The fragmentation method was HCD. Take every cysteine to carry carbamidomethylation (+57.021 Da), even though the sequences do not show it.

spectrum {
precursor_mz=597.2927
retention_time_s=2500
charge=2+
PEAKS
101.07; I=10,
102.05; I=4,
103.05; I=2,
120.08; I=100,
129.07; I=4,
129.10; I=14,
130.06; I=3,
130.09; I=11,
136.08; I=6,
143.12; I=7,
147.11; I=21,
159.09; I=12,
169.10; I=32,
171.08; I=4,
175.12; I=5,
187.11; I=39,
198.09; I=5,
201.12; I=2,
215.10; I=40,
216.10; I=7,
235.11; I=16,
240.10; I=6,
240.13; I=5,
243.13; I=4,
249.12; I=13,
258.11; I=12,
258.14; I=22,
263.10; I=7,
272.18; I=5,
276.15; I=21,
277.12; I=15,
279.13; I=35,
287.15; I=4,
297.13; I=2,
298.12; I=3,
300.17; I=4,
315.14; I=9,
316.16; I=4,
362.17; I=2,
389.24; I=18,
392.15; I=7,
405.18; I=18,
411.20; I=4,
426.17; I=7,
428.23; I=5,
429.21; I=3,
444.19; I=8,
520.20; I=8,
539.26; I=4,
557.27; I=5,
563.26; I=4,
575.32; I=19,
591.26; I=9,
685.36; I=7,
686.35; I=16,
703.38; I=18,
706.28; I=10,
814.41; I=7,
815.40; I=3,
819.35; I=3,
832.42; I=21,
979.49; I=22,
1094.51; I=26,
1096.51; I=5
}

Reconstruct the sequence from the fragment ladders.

Neutral mass 1192.571 Da (precursor m/z 597.2927, 2+).

y ions read from the C-terminal end; the starting point is water plus a proton (19.018):
y1 147.11: +128.09 = K
y2 276.15: +129.04 = E
y3 389.24: +113.09 = L/I
y4 575.32: +186.08 = W
y5 703.38: +128.06 = Q
y6 832.42: +129.04 = E
y7 979.49: +147.07 = F
y8 1094.51: +115.02 = D
Difference between MH+ and the last y ion: 99.07 = V

The b ladder begins at 1.007 (a proton) and is read from the N-terminus:
b2 215.10: +214.09 = maybe D + V; order not shown
b3 362.17: +147.07 = F

VDFEQWIEK, calculated mass 1192.576 Da, is the peptide that was matched. Note that the steps do not separate L from I.

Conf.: very high, 99%
Labelled peaks:
- y1, 147.11
- y2, 276.15
- y3, 389.24
- y4, 575.32
- y5, 703.38
- y6, 832.42
- y7, 979.49
- y8, 1094.51
- b2, 215.10
- b3, 362.17
- y1-H2O, 129.10
- y1-NH3, 130.09
- y2-H2O, 258.14
- y5-H2O, 685.36
- y5-NH3, 686.35
- y6-H2O, 814.41
- y6-NH3, 815.40
- a2, 187.11
- int. DF-CO, 235.11
- int. EQ-H2O, 240.10
- int. IE, 243.13
- int. FE-CO, 249.12
- int. EQ, 258.11
- int. DF, 263.10
- int. WI-CO, 272.18
- int. FE, 277.12
- int. WI, 300.17
- int. DFE, 392.15
- int. FEQ, 405.18
- int. WIE-H2O, 411.20
- int. EQW-H2O, 426.17
- int. QWI, 428.23
- int. WIE, 429.21
- int. EQW, 444.19
- int. DFEQ, 520.20
- int. EQWI, 557.27
- int. FEQW, 591.26
- imm(Q), 101.07
- imm(E), 102.05
- imm(F), 120.08
- imm(W), 159.09